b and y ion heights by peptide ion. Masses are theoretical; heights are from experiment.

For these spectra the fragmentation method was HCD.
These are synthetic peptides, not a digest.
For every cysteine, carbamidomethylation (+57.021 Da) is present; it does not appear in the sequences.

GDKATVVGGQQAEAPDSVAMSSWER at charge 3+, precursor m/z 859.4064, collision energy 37
175.119 412 = y1
301.151 72 = b3
304.162 75 = y2
372.188 227 = b4
473.235 146 = b5
490.241 111 = y3
572.304 241 = b6
577.273 193 = y4
664.305 391 = y5
671.372 245 = b7
728.394 61 = b8
785.415 77 = b9
795.345 409 = y6
866.383 879 = y7
913.474 96 = b10
965.451 257 = y8
1041.532 59 = b11
1052.483 693 = y9
1052.492 693 = y20++
1112.569 60 = b12
1167.510 271 = y10
1264.563 1000 = y11
1312.649 68 = b14
1335.600 239 = y12
1464.642 119 = y13
1535.679 62 = y14

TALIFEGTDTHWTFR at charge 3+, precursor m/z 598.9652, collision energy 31
173.092 1000 = b2
175.119 249 = y1
286.176 659 = b3
322.187 116 = y2
423.235 296 = y3
424.214 175 = y6++
560.762 814 = y9++
609.314 381 = y4
625.283 375 = y10++
698.818 910 = y11++
746.373 301 = y5
755.360 246 = y12++
811.902 146 = y13++
847.420 340 = y14++
847.421 340 = y6
962.448 186 = y7
1120.517 401 = y9
1249.560 287 = y10
1396.628 183 = y11

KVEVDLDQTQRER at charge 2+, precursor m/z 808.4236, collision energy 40
175.119 1000 = y1
357.213 158 = b3
409.217 474 = y6++
523.273 603 = y8++
571.309 192 = b5
630.321 249 = y10++
694.842 194 = y11++
799.420 361 = b7
817.427 247 = y6
1028.526 224 = b9

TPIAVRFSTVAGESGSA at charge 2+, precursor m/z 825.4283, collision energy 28
177.087 326 = y2
199.108 177 = b2
234.108 122 = y3
312.192 250 = b3
321.140 394 = y4
383.229 254 = b4
436.753 24 = b8++
450.183 88 = y5
482.297 92 = b5
487.277 109 = b9++
507.205 302 = y6
536.811 142 = b10++
572.330 239 = b11++
578.242 453 = y7
600.840 327 = b12++
638.398 175 = b6
665.362 652 = b13++
677.310 85 = y8
708.878 227 = b14++
737.388 107 = b15++
774.904 45 = y16++
778.358 44 = y9
780.904 167 = b16++
785.467 119 = b7
865.390 19 = y10
872.499 253 = b8
973.547 290 = b9
1012.458 18 = y11
1072.615 1000 = b10
1143.652 834 = b11
1168.559 157 = y12
1200.674 274 = b12
1267.628 125 = y13
1329.716 624 = b13
1338.665 225 = y14
1416.748 141 = b14
1451.749 76 = y15
1473.770 87 = b15

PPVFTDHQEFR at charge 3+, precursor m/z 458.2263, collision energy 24
175.119 55 = y1
195.113 28 = b2
226.119 21 = y3++
290.148 42 = y4++
294.181 23 = b3
322.187 159 = y2
358.677 230 = y5++
397.695 196 = b7++
416.191 24 = y6++
441.250 12 = b4
451.230 188 = y3
461.725 116 = b8++
466.715 28 = y7++
526.246 119 = b9++
540.249 243 = y8++
579.289 212 = y4
589.783 162 = y9++
638.309 1000 = y10++
657.324 137 = b6
716.347 32 = y5
794.383 35 = b7
831.374 16 = y6
932.422 21 = y7
1079.490 27 = y8

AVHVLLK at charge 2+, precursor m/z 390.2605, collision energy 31
147.113 508 = y1
171.113 137 = b2
260.197 152 = y2
305.208 1000 = y5++
308.172 338 = b3
354.742 150 = y6++
373.281 207 = y3
407.240 300 = b4
472.349 200 = y4
520.324 231 = b5
609.408 449 = y5
633.408 41 = b6

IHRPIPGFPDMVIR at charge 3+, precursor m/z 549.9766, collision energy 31
175.119 120 = y1
251.150 65 = b2
288.203 23 = y2
309.198 69 = b5++
357.724 18 = b6++
365.699 681 = y6++
386.235 178 = b7++
387.271 56 = y3
407.251 67 = b3
439.234 53 = y7++
459.769 118 = b8++
504.304 19 = b4
516.271 92 = y9++
518.312 294 = y4
617.388 239 = b5
633.339 344 = y5
699.390 135 = y12++
730.392 1000 = y6
767.919 156 = y13++
771.462 449 = b7
877.460 28 = y7
918.531 327 = b8
934.482 90 = y8
1031.534 57 = y9

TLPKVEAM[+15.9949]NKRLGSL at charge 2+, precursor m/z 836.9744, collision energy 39
215.139 496 = b2
539.355 230 = b5
545.341 757 = y5
617.335 326 = y11++
673.436 410 = y6
681.382 437 = y12++
729.909 761 = y13++
787.478 940 = y7
934.514 343 = y8
1005.551 600 = y9
1134.594 1000 = y10
1233.662 733 = y11
1361.757 243 = y12

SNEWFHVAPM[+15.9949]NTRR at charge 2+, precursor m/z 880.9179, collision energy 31
175.119 1000 = y1
202.082 119 = b2
331.125 462 = b3
432.268 58 = y3
517.204 172 = b4
549.285 192 = y9++
622.819 118 = y10++
664.273 195 = b5
665.288 106 = b11++
715.859 362 = y11++
790.399 120 = y6
801.331 542 = b6
861.436 149 = y7
900.400 565 = b7
971.437 417 = b8
1244.632 56 = y10
1586.717 96 = b13